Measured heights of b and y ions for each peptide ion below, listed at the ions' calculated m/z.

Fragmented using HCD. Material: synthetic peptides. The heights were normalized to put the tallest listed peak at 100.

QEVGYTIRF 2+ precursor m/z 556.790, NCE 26
(166.0863 4) = y1
(258.1085 30) = b2
(322.1874 12) = y2
(350.1949 2) = y5^2+
(357.1768 11) = b3
(378.7056 1) = y6^2+
(414.1983 1) = b4
(428.2398 14) = y7^2+
(435.2714 13) = y3
(474.2509 9) = b8^2+
(536.3191 71) = y4
(577.2617 1) = b5
(699.3824 25) = y5
(756.4039 100) = y6
(855.4723 61) = y7
(984.5149 7) = y8

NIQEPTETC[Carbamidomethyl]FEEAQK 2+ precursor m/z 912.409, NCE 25
(147.1128 2) = y1
(228.1343 14) = b2
(275.1714 2) = y2
(346.2085 3) = y3
(356.1928 18) = b3
(475.2511 4) = y4
(485.2354 27) = b4
(604.2937 2) = y5
(670.2953 21) = y11^2+
(683.3359 1) = b6
(734.8167 2) = y12^2+
(751.3621 3) = y6
(798.8459 17) = y13^2+
(812.3785 1) = b7
(855.3880 2) = y14^2+
(911.3928 6) = y7
(1012.4404 13) = y8
(1141.4830 5) = y9
(1242.5306 4) = y10
(1339.5835 100) = y11
(1349.5677 1) = b11
(1468.6261 24) = y12
(1478.6104 1) = b12
(1596.6846 10) = y13
(1677.7061 1) = b14

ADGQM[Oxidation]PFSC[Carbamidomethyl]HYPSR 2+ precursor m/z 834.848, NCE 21
(359.2037 37) = y3
(372.1514 4) = b4
(519.1868 20) = b5
(522.2671 10) = y4
(649.2762 11) = y10^2+
(659.3260 4) = y5
(713.3055 3) = y11^2+
(741.8163 100) = y12^2+
(799.3298 8) = y13^2+
(819.3566 5) = y6
(906.3887 9) = y7
(1147.4296 7) = b10
(1150.5099 48) = y9
(1297.5453 6) = y10
(1310.4929 28) = b11

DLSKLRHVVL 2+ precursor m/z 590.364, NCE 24
(132.1019 4) = y1
(229.1183 8) = b2
(231.1703 11) = y2
(316.1503 1) = b3
(425.7483 3) = b7^2+
(432.7925 4) = y7^2+
(467.2976 5) = y4
(475.2825 58) = b8^2+
(476.3085 17) = y8^2+
(524.8167 100) = b9^2+
(532.8506 18) = y9^2+
(557.3293 2) = b5
(623.3987 5) = y5
(713.4304 2) = b6
(736.4828 7) = y6
(850.4894 4) = b7
(864.5778 2) = y7
(949.5578 6) = b8
(951.6098 4) = y8

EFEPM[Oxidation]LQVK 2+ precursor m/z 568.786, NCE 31
(147.1128 10) = y1
(246.1812 9) = y2
(277.1183 18) = b2
(366.2097 80) = y6^2+
(374.2398 8) = y3
(406.1609 2) = b3
(487.3239 17) = y4
(634.3593 9) = y5
(731.4120 100) = y6
(860.4546 16) = y7
(891.3917 1) = b7
(1007.5230 1) = y8

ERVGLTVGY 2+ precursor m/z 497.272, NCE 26
(182.0812 58) = y1
(239.1026 90) = y2
(286.1510 2) = b2
(328.6899 3) = b6^2+
(338.1711 9) = y3
(378.2242 3) = b7^2+
(385.2194 2) = b3
(406.7349 4) = b8^2+
(439.2187 3) = y4
(442.2408 2) = b4
(555.3250 11) = b5
(656.3726 40) = b6
(755.4410 100) = b7
(812.4625 59) = b8

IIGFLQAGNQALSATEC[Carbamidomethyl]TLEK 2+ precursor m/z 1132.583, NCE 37
(147.1128 13) = y1
(227.1754 74) = b2
(276.1554 22) = y2
(284.1969 100) = b3
(389.2395 27) = y3
(431.2653 53) = b4
(490.2871 41) = y4
(544.3494 7) = b5
(650.3178 63) = y5
(779.3604 35) = y6
(880.4081 49) = y7
(951.4452 33) = y8
(1038.4772 59) = y9
(1151.5613 29) = y10
(1222.5984 27) = y11
(1350.6570 9) = y12
(1464.6998 7) = y13
(1521.7213 17) = y14
(1592.7584 12) = y15